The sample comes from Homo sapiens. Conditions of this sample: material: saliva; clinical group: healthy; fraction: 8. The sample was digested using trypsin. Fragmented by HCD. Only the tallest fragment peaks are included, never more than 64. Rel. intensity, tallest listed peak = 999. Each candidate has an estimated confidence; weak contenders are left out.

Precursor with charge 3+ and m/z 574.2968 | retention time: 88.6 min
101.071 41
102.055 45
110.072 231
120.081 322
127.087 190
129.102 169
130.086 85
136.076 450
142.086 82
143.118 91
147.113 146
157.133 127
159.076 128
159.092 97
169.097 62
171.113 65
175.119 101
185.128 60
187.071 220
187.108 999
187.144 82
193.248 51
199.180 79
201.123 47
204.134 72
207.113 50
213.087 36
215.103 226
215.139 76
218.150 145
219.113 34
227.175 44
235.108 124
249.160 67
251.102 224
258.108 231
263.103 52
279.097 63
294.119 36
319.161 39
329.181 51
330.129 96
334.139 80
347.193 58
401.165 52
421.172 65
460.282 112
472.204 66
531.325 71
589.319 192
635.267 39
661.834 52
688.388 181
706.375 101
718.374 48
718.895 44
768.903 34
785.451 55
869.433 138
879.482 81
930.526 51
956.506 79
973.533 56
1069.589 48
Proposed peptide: DVDAAYLNK(carb)VELEAK [0.99]
Share of listed intensity explained: 55% | Cleavages seen: 11 of 14 | Source protein: Keratin, type II cytoskeletal 4 (KRT4, P19013)
Matched peaks: immonium E 102.055; y1-H2O 129.102; y1-NH3 130.086; immonium Y 136.076; y1 147.113; int. DA-CO 159.076; int. DA 187.071; a2 187.108; y2-NH3 201.123; int. AY-CO 207.113; b2 215.103; y2 218.150; int. AY 235.108; int. DAA 258.108; y3-H2O 329.181; b3 330.129; y3 347.193; b4 401.165; int. DAAY 421.172; b5 472.204; y5 589.319; b6 635.267; y6 688.388; y8-NH3 956.506; y8 973.533; y9-NH3 1069.589